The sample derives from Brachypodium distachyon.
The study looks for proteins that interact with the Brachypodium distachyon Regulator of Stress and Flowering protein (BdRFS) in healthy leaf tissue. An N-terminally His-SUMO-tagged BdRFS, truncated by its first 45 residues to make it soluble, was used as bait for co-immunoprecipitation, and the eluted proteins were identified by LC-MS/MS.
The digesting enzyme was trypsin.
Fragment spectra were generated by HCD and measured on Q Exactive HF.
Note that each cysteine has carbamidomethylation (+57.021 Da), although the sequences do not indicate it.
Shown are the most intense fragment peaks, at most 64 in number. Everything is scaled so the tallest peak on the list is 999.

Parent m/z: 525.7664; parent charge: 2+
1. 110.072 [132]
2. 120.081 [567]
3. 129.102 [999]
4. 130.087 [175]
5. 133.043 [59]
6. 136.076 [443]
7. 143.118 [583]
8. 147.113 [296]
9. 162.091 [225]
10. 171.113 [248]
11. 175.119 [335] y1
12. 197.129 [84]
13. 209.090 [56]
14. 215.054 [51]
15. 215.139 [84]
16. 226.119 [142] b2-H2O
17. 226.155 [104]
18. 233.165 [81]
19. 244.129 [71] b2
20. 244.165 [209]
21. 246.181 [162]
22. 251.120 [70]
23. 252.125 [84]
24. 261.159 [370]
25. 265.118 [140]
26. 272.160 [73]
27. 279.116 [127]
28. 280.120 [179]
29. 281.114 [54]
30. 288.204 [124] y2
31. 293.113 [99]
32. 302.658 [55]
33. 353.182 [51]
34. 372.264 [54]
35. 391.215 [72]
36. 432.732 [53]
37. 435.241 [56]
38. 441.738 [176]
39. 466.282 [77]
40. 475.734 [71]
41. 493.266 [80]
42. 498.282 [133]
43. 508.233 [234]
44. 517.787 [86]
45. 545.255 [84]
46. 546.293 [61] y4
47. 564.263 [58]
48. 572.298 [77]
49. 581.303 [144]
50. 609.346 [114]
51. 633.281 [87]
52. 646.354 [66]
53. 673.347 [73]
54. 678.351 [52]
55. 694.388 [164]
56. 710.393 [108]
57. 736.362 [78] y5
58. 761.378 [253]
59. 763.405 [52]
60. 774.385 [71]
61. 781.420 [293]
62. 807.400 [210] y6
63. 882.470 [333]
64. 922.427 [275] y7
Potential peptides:
  KDAW(kyn)EELR - 0.40